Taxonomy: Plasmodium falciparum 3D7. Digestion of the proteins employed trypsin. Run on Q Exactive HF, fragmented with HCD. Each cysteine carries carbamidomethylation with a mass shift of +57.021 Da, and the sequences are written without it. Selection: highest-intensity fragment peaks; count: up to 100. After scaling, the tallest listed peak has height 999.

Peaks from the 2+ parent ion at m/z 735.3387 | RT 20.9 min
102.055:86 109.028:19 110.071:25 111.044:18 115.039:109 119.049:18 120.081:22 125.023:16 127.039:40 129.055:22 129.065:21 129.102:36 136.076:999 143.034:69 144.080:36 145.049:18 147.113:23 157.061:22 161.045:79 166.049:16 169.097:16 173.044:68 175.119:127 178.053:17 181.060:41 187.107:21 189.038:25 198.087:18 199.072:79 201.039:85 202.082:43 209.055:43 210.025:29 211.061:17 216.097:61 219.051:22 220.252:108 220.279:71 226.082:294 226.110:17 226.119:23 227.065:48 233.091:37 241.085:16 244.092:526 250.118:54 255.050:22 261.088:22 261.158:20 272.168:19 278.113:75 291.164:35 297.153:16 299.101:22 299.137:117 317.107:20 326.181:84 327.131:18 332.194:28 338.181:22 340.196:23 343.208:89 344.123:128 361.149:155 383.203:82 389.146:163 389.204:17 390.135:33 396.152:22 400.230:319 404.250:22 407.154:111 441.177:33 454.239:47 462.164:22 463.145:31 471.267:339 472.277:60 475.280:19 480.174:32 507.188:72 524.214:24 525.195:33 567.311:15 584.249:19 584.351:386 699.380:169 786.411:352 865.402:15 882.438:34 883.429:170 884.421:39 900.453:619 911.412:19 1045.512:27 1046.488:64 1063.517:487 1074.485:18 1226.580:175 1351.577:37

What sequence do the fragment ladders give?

The precursor ion at m/z 735.3387 carries charge 2+, so its neutral mass is 1468.663 Da.

The y ladder begins at 19.018 (water plus a proton) and is read from the C-terminus:
y1 175.119: +156.101 = R
y3 343.208: +168.089 = a gap that could be A + P
y4 400.230: +57.022 = G
y5 471.267: +71.037 = A
y6 584.351: +113.084 = L/I
y7 699.380: +115.029 = D
y8 786.411: +87.031 = S
y9 900.453: +114.042 = N
y10 1063.517: +163.064 = Y
y11 1226.580: +163.063 = Y
Remainder from the last y ion to MH+: 243.09 = a gap that could be D + Q, or E + N, or G + W

Beginning at a proton (1.007), read the b ions from the N-terminus:
b2 244.092: +243.085 = a gap that could be D + Q, or E + N, or G + W
b3 407.154: +163.062 = Y

Together the steps give [243.085]YYNSDLAG[168.089]R, with each open stretch written as its mass. Leu and Ile weigh the same, so both are written L.

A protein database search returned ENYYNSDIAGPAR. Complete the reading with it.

243.085: EN, 243.086 by calculation
168.089: PA, 168.090 by calculation
Total: 1468.658 Da calculated, 1468.663 Da from the precursor.

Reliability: 99%
Annotation: 102.06 a1; 129.07 internal AG; 136.08 immonium Y; 169.10 internal PA; 175.12 y1; 202.08 internal NS; 216.10 a2; 226.08 b2-H2O; 226.12 internal AGP; 227.07 b2-NH3; 244.09 b2; 250.12 internal NY-CO; 278.11 internal NY; 297.15 internal AGPA; 299.10 internal NSD-H2O; 299.14 internal YY-CO; 317.11 internal NSD; 326.18 y3-NH3; 327.13 internal YY; 343.21 y3; 383.20 y4-NH3; 389.15 b3-H2O; 400.23 y4; 407.15 b3; 441.18 internal NYY; 454.24 y5-NH3; 471.27 y5; 480.17 internal YNSD; 584.35 y6; 699.38 y7; 786.41 y8; 882.44 y9-H2O; 883.43 y9-NH3; 900.45 y9; 1045.51 y10-H2O; 1046.49 y10-NH3; 1063.52 y10; 1226.58 y11